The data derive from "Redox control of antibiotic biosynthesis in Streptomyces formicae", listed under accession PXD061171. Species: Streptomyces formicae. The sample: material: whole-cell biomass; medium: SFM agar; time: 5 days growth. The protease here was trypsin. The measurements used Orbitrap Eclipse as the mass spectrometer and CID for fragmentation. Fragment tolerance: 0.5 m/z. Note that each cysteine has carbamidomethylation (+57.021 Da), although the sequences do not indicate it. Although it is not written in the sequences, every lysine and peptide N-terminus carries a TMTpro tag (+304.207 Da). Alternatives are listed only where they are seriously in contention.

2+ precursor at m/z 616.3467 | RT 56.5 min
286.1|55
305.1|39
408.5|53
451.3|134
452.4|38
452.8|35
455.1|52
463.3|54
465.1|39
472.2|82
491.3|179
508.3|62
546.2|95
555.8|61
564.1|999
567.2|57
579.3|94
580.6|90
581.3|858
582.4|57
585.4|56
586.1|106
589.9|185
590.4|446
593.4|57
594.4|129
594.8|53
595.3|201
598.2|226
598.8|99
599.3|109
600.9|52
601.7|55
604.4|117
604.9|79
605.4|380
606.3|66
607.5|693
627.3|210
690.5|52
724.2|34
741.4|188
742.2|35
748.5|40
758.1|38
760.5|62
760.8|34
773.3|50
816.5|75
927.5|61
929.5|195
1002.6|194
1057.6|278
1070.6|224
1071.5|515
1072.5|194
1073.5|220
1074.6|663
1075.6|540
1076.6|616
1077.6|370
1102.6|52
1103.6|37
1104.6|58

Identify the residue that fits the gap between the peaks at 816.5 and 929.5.
The match is leucine or isoleucine (L/I): gap 113.0, residue mass 113.1.

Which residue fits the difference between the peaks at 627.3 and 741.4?
Here the gap is 114.1, a match for asparagine (N) with its residue mass of 114.0.

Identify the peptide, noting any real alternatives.
WNPNIQR
Confidence: 99%

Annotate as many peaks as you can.
  607.5 p-18(2+)
  605.4 b_2
  1057.6 b_6
  627.3 y_5
  929.5 b_5
  741.4 y_6
  491.3 b_1
  816.5 b_4
  606.3 b_2 M+1
  286.1 y_2-17
  463.3 a_1
  742.2 y_6 M+1

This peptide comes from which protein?
Large ribosomal subunit protein bL28 (rpmB, A0A291QH45), residues 29 to 35.

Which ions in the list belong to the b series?
b1, b2, b4, b5 and b6.

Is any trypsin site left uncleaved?
Count: 0.

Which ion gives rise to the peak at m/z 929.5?
The peak at m/z 929.5 is b_5: the first 5 residues (WNPNI), charge 1+.